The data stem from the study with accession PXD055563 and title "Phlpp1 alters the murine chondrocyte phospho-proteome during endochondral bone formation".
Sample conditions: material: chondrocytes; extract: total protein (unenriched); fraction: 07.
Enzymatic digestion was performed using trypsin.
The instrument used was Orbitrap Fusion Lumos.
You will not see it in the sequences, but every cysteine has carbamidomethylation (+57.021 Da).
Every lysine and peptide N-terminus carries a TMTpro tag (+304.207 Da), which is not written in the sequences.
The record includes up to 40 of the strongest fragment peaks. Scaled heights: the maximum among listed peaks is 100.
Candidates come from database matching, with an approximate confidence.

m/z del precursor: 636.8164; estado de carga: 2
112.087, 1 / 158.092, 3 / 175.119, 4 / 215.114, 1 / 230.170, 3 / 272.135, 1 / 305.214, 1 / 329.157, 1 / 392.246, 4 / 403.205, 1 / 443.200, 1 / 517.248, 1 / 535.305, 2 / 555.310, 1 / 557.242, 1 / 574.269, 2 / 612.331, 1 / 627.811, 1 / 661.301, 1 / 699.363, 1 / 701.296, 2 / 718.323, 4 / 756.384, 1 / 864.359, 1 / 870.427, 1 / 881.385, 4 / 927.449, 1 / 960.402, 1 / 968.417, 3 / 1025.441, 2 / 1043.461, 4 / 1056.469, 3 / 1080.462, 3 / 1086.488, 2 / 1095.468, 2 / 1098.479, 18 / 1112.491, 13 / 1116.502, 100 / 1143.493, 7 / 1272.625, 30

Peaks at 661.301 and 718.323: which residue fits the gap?
The observed gap, 57.022, agrees with the residue mass of glycine (G), 57.021.

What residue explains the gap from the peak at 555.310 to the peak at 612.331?
A gap of 57.021 fits glycine (G), residue mass 57.021.

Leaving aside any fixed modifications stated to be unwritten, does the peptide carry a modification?
No modifications to list.

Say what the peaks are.
ion	m/z
prec	1272.63
y1	175.12
y11	881.39
y10	718.32
b1	392.25
y1-NH3	158.09
y8	574.27
y10-NH3	701.30
y3-NH3	272.14
y9	661.30
b2	555.31
imm R-NH3	112.09
cleaved tag	305.21
b3	612.33
prec-H2O(2+)	627.81
b8	927.45
y8-NH3	557.24
b5	756.38
y2-NH3	215.11
b7	870.43
y5	403.21
y6-NH3	443.20
b4	699.36
y7	517.25
y4-NH3	329.16
y11-NH3	864.36

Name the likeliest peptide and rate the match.
SYGSGGGGGGGR (99%)